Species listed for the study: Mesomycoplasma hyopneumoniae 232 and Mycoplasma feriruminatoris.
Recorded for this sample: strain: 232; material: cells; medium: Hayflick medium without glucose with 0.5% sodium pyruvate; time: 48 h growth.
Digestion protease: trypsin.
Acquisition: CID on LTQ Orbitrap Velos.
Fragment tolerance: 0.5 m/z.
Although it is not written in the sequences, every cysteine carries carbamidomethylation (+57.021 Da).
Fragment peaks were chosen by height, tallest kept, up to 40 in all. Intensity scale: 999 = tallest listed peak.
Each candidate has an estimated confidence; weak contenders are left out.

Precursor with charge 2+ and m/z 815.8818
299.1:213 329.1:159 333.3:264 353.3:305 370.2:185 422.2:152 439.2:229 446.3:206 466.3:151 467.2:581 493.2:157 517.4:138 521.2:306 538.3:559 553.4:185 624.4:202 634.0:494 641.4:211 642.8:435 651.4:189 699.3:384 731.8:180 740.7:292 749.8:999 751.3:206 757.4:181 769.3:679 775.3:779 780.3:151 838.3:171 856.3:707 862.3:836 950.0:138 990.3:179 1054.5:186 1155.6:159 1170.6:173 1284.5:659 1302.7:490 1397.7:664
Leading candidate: AEGAPSQQSPTTELTN (0.99)
Modifications: none
Formula: C66H107N19O29
Theoretical neutral mass: 1629.7482 Da
Bond coverage: 8 of 15
Species: Mesomycoplasma hyopneumoniae
Precursor neutral mass: 1629.749 Da
Annotation:
y7	775.3
y8	862.3
y9	990.3
y12	1302.7
b4	329.1
b7	641.4
b8	769.3
b9	856.3
b11	1054.5
b12	1155.6
b13	1284.5
b14	1397.7
y7-H2O	757.4
b7-NH3	624.4
b8-H2O	751.3
b9-H2O	838.3